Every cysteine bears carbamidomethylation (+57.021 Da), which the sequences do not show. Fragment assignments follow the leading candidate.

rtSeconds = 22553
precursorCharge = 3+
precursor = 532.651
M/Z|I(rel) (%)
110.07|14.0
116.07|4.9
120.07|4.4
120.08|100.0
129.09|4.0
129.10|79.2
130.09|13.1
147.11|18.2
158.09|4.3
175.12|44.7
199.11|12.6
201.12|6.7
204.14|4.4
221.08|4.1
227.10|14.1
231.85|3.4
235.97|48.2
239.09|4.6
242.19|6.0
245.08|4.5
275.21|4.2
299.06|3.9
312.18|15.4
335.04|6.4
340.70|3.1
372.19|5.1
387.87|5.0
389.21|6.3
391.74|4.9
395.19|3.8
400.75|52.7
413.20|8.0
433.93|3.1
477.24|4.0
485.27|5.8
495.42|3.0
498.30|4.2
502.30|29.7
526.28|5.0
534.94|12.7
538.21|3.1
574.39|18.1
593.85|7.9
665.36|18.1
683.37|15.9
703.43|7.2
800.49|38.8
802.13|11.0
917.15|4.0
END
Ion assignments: 147.11 [y1 +K], 275.21 [y2 +K], 574.39 [y5 +SVL], 703.43 [y6 +E], 800.49 [y7 +P], 400.75 [y7^2], 372.19 [b3 +NEK], 485.27 [b4 +L], 683.37 [b6 +PT], 129.10 [y1-H2O], 130.09 [y1-NH3], 391.74 [y7-H2O^2], 665.36 [b6-H2O], 413.20 [internal PESV], 526.28 [internal PESVL]
Possible identities:
1. NEKLPTLPESVLKK (confident)
Modifications: none | Molecular formula: C72H126N18O22 | Protein match: Large ribosomal subunit protein uL30 (TRIADDRAFT_36785, B3SD15) | Residues: 5-18 | Measured neutral mass: 1594.931 Da | Residues the ladder does not order: N1-K3, P5-T6, S10-L12

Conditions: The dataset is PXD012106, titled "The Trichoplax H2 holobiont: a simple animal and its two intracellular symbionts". Material from Trichoplax sp. H2 was analysed. Experimental condition: material: whole animals. Proteins were digested with trypsin. Instrument: Q Exactive, HCD.